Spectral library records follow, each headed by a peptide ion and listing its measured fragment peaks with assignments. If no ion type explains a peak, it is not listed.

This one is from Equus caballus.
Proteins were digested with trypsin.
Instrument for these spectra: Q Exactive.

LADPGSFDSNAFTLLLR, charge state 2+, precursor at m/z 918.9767
120.081	825 (imm. F)
155.081	915 (internal PG)
157.133	377 (a2)
175.119	880 (y1)
185.128	450 (b2)
213.086	302 (internal DP)
224.102	352 (internal PGS-H2O)
242.112	921 (internal PGS)
288.202	307 (y2)
300.154	313 (b3)
401.285	304 (y3)
504.206	356 (internal PGSFD)
615.415	186 (y5)
762.483	428 (y6)
769.400	358 (y14^2+)
833.521	538 (y7)
947.564	436 (y8)
1034.594	1000 (y9)
1149.621	982 (y10)
1296.694	604 (y11)
1383.716	442 (y12)
1440.741	478 (y13)
1441.755	584 (y13 iso1)
1537.791	583 (y14)
Assignment confidence: 99%

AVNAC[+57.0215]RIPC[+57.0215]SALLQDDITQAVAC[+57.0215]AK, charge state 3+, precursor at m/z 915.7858
101.071	185 (imm. Q)
129.102	617 (y1-H2O)
130.086	442 (y1-NH3)
143.117	647 (a2)
147.112	618 (y1)
171.112	411 (b2)
185.128	234 (internal AL)
212.102	241 (internal TQ-H2O)
218.149	343 (y2)
230.095	157 (internal PC[+57.0215]-CO)
230.113	269 (internal TQ)
242.149	230 (internal LQ)
244.091	168 (internal QD)
258.090	259 (internal PC[+57.0215])
285.155	206 (b3)
301.150	164 (internal TQA)
359.119	229 (internal QDD)
378.179	654 (y3)
416.157	223 (internal PC[+57.0215]SA)
449.216	1000 (y4)
472.203	172 (internal LQDD)
548.285	392 (y5)
591.778	267 (b11-H2O^2+)
600.782	235 (b11^2+)
619.323	449 (y6)
672.324	497 (b6)
730.350	171 (y7-NH3)
747.379	196 (y7)
757.412	275 (a7)
785.405	726 (b7)
848.427	655 (y8)
961.507	186 (y9)
1076.536	215 (y10)
1172.560	230 (a11)
1191.561	392 (y11)
1200.557	505 (b11)
1285.648	355 (a12)
1302.594	239 (y12-NH3)
1313.642	417 (b12)
1319.617	244 (y12)
1398.727	196 (a13)
1426.735	148 (b13)
Assignment confidence: 99%

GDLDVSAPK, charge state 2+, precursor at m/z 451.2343
129.102	424 (y1-H2O)
130.086	187 (y1-NH3)
141.102	43 (internal AP-CO)
145.060	151 (a2)
147.112	351 (y1)
169.096	85 (internal AP)
173.055	145 (b2)
187.107	138 (internal VS)
201.123	717 (internal DL-CO)
215.102	79 (internal DV)
226.154	140 (y2-H2O)
229.118	251 (internal DL)
244.165	1000 (y2)
258.144	69 (a3)
315.201	91 (y3)
402.234	200 (y4)
501.302	200 (y5)
616.328	250 (y6)
Assignment confidence: 99%

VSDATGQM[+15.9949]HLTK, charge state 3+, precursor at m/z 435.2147
101.071	278 (imm. Q)
110.071	423 (imm. H)
129.102	949 (y1-H2O)
130.086	635 (y1-NH3)
147.112	941 (y1)
159.112	1000 (a2)
169.096	110 (b2-H2O)
187.107	264 (b2)
212.102	124 (internal ATG-H2O)
230.113	221 (internal ATG)
230.149	199 (y2-H2O)
248.160	681 (y2)
274.102	471 (internal SDA)
361.244	260 (y3)
398.185	111 (internal M[+15.9949]HL)
415.711	129 (y7^2+)
466.235	202 (y8^2+)
470.180	99 (internal GQM[+15.9949]H)
498.303	239 (y4)
581.338	282 (y5-CH4SO)
645.337	188 (y5)
766.417	608 (y7-CH4SO)
830.416	358 (y7)
867.464	321 (y8-CH4SO)
931.463	204 (y8)
938.501	165 (y9-CH4SO)
Assignment confidence: 99%